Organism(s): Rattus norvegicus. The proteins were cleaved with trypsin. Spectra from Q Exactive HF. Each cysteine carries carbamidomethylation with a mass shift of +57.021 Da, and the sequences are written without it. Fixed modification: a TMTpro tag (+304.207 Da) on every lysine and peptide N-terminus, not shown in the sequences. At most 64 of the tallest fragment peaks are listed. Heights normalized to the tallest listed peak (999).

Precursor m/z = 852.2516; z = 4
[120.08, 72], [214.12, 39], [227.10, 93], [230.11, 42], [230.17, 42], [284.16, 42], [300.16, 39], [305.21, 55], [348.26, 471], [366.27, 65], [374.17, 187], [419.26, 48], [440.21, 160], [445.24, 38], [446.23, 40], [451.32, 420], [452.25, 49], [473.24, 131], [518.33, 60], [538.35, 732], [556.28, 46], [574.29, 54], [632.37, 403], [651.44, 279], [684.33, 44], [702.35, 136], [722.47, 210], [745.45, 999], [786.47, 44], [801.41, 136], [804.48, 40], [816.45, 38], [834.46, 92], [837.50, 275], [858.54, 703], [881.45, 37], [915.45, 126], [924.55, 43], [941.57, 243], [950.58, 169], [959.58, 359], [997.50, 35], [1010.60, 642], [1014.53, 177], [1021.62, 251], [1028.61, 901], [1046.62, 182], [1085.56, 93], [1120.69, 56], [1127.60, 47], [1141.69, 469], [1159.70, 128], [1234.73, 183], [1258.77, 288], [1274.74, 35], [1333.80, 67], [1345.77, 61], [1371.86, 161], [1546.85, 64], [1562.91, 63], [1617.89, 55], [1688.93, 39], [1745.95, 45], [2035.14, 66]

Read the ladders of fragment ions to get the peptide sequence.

Precursor record: m/z 852.2516 | charge 4+ | neutral mass 3404.977 Da.

Stepping through the y ions from the C-terminus, beginning from water plus a proton (19.018):
y1 451.32: +432.30 = K(+304.21)
y2 538.35: +87.03 = S
y3 651.44: +113.09 = L/I
y4 722.47: +71.03 = A
y5 837.50: +115.03 = D
y6 950.58: +113.08 = L/I
y7 1021.62: +71.04 = A
y8 1120.69: +99.07 = V
y9 1234.73: +114.04 = N
y10 1333.80: +99.07 = V
y12 1562.91: +229.11 = a gap that may be Q + T (this step gives no order)
y? 2035.14: +472.23 = a gap, not read here
Between the last y ion and the whole peptide (MH+): 1370.84 = a gap, not read here

Reading the b ions from the N-terminus, with a proton (1.007) as the start:
b1 419.26: +418.25 = N with the terminal +304.21
b2 518.33: +99.07 = V
b3 632.37: +114.04 = N
b4 745.45: +113.08 = L/I
b5 858.54: +113.09 = L/I
b6 959.58: +101.04 = T
b7 1046.62: +87.04 = S
b8 1159.70: +113.08 = L/I
b9 1258.77: +99.07 = V
b10 1371.86: +113.09 = L/I

Putting the steps together: NVNLLTSLVL<472.23><229.11>VNVALDALSK. This is not a full sequence. Each L may be isoleucine.

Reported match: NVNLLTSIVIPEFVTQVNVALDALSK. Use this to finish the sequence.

472.23 Da is PEFV, whose residues add up to 472.232.
229.11 Da is TQ, whose residues add up to 229.106.
Calculated mass 3404.978 Da; observed 3404.977 Da.

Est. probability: 0.99
Fragment ions: immonium F (120.08), internal VN (214.12), internal PE (227.10), internal TQ (230.11), tag ion (305.21), internal PEF (374.17), b1 (419.26), y1 (451.32), internal PEFV (473.24), b2 (518.33), y2 (538.35), internal PEFVT (574.29), b3 (632.37), y3 (651.44), internal PEFVTQ (702.35), y4 (722.47), b4 (745.45), y5 (837.50), b5 (858.54), b6-H2O (941.57), y6 (950.58), b6 (959.58), y7 (1021.62), b7-H2O (1028.61), b7 (1046.62), y8 (1120.69), b8-H2O (1141.69), b8 (1159.70), y9 (1234.73), b9 (1258.77), y21++ (1274.74), y10 (1333.80), b10 (1371.86), y12 (1562.91), y16 (2035.14)